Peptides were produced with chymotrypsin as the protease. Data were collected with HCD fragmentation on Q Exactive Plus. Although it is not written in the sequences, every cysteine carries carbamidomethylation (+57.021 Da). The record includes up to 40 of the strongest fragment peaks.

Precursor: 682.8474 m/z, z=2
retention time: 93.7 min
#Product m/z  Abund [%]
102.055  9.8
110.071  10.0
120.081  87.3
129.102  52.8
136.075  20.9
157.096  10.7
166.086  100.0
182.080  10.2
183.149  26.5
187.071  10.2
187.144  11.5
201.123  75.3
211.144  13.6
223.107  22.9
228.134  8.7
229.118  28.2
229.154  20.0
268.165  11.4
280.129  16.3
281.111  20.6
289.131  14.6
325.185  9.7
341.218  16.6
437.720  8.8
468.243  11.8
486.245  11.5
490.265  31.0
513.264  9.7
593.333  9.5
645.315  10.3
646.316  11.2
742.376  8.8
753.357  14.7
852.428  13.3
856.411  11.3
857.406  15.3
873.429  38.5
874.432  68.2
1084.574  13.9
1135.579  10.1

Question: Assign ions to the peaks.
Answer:
  102.055 immonium E
  120.081 immonium F
  129.102 a2
  157.096 b2
  166.086 y1
  281.111 y2
  513.264 b5
  593.333 y5
  753.357 y6
  852.428 y7
  1084.574 b10

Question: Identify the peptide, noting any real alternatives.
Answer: VGENLVCKIADF
Estimated probability: 99%

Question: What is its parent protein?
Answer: Tyrosine-protein kinase Yes (YES1, P07947), residues 404 to 415.

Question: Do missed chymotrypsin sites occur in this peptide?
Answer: 1 missed, following L5.